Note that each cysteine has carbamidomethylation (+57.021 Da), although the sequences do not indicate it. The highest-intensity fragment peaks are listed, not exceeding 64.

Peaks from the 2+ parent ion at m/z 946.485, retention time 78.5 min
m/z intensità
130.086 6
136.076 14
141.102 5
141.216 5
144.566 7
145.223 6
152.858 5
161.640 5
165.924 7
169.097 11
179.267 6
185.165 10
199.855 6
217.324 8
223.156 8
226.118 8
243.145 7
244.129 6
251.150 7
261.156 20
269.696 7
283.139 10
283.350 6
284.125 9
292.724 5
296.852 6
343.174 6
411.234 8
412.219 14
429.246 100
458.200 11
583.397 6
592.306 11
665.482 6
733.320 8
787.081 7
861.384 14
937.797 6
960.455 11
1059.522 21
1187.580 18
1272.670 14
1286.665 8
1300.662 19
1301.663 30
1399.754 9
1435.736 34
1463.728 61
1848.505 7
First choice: ARDDFQQVVQLYPANK - 99%
Modified residues: none
Elemental formula: C84H130N24O26
Explained intensity: 73%
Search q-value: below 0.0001
Organism: Dicentrarchus labrax
Observed mass: 1890.955 Da
Order not shown by the fragments: A1-D3, F5-Q6, P13-A14, N15-K16
Fragment matches: y2 261.156, y4 429.246, y5 592.306, b3 343.174, b4 458.200, b6 733.320, b7 861.384, b8 960.455, b9 1059.522, b10 1187.580, b11 1300.662, b12 1463.728, y1-NH3 130.086, y2-H2O 243.145, y2-NH3 244.129, y4-H2O 411.234, y4-NH3 412.219, a11 1272.670, a12 1435.736, internal PA-CO 141.102, internal PA 169.097, internal PAN 283.139, imm(Y) 136.076, b11 13C 1301.663

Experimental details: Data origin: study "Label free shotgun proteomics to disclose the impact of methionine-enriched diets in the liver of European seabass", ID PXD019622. The sample is from Dicentrarchus labrax. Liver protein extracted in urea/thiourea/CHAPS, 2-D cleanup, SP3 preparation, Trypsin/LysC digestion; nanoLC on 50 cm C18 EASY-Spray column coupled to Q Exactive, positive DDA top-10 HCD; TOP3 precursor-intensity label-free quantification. The sample: material: liver; time: 85 days of feeding. The digestion used trypsin. Spectra from Q Exactive.